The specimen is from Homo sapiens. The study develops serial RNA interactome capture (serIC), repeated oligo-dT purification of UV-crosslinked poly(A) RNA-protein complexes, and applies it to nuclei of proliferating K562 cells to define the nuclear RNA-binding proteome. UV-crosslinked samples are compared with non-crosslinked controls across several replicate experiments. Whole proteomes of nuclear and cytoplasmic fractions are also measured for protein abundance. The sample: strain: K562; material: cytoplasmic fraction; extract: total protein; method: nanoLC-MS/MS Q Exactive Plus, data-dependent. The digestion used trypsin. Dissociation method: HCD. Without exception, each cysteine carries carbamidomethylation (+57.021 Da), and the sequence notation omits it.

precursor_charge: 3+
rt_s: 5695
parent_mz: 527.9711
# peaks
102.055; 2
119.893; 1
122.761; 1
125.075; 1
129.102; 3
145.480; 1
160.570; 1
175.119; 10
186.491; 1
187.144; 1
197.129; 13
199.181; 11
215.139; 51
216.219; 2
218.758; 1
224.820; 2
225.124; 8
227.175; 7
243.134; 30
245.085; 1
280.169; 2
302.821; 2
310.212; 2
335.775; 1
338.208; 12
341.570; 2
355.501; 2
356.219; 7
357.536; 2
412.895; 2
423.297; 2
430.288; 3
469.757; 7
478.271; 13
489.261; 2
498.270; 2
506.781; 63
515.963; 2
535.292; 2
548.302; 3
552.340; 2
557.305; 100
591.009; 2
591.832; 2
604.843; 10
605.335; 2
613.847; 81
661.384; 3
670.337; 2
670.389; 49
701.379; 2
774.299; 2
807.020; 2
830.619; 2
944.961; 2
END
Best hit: ELLLTGPGLEERVR - 0.99
Formula: C69H120N20O22; Monoisotopic mass: 1580.8886 Da; Protein match: Leucine-rich repeat-containing protein 47 (LRRC47, Q8N1G4); Protein's organism: Homo sapiens; Precursor neutral mass: 1580.891 Da
Fragment ions: 175.119 [y1] | 430.288 [y3] | 280.169 [y4++] | 478.271 [y8++] | 506.781 [y9++] | 557.305 [y10++] | 613.847 [y11++] | 670.389 [y12++] | 243.134 [b2] | 356.219 [b3] | 469.757 [y8-NH3++] | 498.270 [y9-NH3++] | 548.302 [y10-H2O++] | 604.843 [y11-H2O++] | 605.335 [y11-NH3++] | 661.384 [y12-H2O++] | 225.124 [b2-H2O] | 338.208 [b3-H2O] | 552.340 [b5-H2O] | 102.055 [a1] | 215.139 [a2] | 199.181 [LL-CO internal] | 227.175 [LL internal]